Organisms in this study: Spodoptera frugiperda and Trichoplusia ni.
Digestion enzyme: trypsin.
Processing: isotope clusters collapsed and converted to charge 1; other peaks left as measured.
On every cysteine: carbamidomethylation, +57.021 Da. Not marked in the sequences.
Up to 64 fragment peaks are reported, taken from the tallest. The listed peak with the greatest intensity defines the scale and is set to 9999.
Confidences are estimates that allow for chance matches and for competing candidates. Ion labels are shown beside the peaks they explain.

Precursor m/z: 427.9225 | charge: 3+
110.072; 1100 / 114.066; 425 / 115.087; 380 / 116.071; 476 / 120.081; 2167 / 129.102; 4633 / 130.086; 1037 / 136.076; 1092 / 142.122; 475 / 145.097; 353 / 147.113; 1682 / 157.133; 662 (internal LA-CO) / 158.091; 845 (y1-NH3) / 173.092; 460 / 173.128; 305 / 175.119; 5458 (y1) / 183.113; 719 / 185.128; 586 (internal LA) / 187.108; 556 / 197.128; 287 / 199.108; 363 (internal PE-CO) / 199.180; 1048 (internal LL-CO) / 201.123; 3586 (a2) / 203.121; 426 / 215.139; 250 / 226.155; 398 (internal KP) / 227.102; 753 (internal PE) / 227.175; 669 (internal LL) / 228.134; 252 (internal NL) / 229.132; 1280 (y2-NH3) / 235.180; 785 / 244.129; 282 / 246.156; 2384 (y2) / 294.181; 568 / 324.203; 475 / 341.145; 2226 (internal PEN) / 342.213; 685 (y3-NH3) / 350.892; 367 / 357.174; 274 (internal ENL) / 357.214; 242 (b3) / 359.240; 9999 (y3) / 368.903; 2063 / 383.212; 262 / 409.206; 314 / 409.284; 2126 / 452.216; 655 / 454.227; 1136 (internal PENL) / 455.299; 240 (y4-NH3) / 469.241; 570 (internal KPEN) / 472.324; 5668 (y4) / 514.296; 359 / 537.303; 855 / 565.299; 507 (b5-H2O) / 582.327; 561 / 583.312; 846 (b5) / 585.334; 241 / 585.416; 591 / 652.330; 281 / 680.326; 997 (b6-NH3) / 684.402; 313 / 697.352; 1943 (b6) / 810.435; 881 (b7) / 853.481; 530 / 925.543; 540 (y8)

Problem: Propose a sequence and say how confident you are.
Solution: DLKPENLLLAR
Estimated probability: 99%
Lower-ranked matches: none